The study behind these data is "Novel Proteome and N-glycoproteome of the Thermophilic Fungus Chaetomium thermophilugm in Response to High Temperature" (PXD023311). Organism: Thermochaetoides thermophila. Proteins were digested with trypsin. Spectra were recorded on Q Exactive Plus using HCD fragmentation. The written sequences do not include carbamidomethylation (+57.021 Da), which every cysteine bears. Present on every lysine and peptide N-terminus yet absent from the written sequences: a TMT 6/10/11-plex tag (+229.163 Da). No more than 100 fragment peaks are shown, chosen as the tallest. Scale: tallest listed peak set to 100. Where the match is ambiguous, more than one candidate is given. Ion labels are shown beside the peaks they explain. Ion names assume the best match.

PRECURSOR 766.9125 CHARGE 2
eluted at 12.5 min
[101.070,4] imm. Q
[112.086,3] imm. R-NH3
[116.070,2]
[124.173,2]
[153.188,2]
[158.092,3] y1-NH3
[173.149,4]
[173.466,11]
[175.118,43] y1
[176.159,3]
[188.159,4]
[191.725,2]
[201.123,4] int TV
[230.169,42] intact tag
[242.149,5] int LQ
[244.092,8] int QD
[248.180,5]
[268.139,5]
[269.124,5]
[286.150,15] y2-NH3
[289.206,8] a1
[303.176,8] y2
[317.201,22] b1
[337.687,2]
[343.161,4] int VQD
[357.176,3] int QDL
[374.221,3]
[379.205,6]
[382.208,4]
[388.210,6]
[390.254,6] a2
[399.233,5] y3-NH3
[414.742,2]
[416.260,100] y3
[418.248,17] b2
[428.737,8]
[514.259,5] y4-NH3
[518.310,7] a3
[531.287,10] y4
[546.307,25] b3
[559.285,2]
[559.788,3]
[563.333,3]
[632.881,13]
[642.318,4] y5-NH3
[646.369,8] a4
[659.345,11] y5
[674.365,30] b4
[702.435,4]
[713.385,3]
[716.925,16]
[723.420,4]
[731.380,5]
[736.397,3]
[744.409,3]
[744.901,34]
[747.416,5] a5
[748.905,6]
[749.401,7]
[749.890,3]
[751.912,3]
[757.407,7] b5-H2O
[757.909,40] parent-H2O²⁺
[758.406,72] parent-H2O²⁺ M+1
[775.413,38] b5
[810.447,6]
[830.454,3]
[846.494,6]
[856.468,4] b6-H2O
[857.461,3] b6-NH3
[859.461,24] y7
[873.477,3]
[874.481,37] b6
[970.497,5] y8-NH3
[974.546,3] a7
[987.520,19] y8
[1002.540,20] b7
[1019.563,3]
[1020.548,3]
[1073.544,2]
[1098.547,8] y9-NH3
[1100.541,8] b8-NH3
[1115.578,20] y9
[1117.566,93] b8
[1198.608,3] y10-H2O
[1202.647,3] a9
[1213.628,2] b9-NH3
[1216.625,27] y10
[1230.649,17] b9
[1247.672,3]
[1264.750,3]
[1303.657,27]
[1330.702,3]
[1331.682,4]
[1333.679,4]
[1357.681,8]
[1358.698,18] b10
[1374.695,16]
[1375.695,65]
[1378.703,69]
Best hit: STQQTVQDLQR - 0.99
Modifications: only the fixed ones
Molecular formula: C60[13C]4H110N19[15N]O23
Intensity explained: 68%
Bond coverage: 10 of 10
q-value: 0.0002
From protein: Exocyst complex protein EXO70 (CTHT_0034090, G0S641)
Position in protein: 129-139
Taxon: Chaetomium thermophilum
Observed mass: 1531.810 Da
Stretches of unproven order: none